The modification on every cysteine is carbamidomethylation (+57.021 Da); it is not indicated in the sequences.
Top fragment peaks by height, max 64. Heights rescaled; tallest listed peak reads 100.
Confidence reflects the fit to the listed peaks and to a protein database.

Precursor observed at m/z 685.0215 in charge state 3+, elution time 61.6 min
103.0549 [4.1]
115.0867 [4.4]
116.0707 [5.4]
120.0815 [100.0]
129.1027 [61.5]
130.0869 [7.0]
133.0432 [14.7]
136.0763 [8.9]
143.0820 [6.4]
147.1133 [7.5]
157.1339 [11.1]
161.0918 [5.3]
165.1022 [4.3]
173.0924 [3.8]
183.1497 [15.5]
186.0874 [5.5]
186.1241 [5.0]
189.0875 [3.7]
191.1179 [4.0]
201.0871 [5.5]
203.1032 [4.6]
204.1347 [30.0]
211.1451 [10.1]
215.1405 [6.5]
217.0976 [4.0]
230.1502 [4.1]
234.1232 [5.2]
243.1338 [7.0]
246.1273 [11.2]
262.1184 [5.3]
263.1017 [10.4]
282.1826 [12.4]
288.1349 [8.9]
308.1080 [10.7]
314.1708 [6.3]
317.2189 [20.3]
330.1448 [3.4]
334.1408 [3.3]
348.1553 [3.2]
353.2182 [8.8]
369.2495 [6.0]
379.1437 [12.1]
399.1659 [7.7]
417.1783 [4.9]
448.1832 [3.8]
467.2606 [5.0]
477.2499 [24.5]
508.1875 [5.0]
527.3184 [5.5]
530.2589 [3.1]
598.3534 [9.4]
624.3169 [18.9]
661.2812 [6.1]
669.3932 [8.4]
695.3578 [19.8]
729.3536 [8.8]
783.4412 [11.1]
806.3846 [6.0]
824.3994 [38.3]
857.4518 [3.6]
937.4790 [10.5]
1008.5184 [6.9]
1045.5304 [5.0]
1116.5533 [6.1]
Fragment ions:
m/z 147.1133: y1 +K
m/z 204.1347: y2 +G
m/z 317.2189: y3 +I
m/z 477.2499: y4 +C
m/z 624.3169: y5 +F
m/z 695.3578: y6 +A
m/z 824.3994: y7 +E
m/z 937.4790: y8 +I
m/z 1008.5184: y9 +A
m/z 189.0875: b2 +ST
m/z 527.3184: b5 +KPI
m/z 598.3534: b6 +A
m/z 669.3932: b7 +A
m/z 783.4412: b8 +N
m/z 1045.5304: b10 +FD
m/z 129.1027: y1-H2O
m/z 130.0869: y1-NH3
m/z 186.1241: y2-H2O
m/z 806.3846: y7-H2O
m/z 161.0918: a2
m/z 115.0867: internal-AA-CO
m/z 143.0820: internal-AA
m/z 173.0924: internal-EA-CO
m/z 183.1497: internal-PI-CO
m/z 186.0874: internal-AN
m/z 201.0871: internal-EA
m/z 211.1451: internal-PI
m/z 215.1405: internal-IE-CO
m/z 230.1502: internal-TK
m/z 234.1232: internal-NF-CO
m/z 243.1338: internal-IE
m/z 262.1184: internal-NF
m/z 263.1017: internal-FD
m/z 282.1826: internal-PIA
m/z 308.1080: internal-FC
m/z 314.1708: internal-AIE
m/z 330.1448: internal-EAF-H2O
m/z 334.1408: internal-FDA
m/z 348.1553: internal-EAF
m/z 353.2182: internal-PIAA
m/z 379.1437: internal-AFC
m/z 448.1832: internal-ANFD
m/z 467.2606: internal-PIAAN
m/z 508.1875: internal-EAFC
m/z 120.0815: F immonium
m/z 133.0432: C(cam) immonium
Putative peptide: STKPIAANFDAIEAFCIGK
Confidence in the match: 0.99
Competing matches: nothing close
Molecular formula: C92H145N23O28S | Precursor mass error: +3.7 ppm | Matched intensity: 84% | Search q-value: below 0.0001 | Protein: FMN-binding protein (FUT82_10680, A0A0B7GSV5) | Observed mass: 2052.043 Da | Stretches of unproven order: S1-T2, K3-I5, F9-D10

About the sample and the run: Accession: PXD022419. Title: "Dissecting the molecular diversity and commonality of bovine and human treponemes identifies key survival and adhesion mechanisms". Recorded for this sample: material: cell pellet. Peptides were generated by digestion with trypsin. Mass spectrometer used: Q Exactive.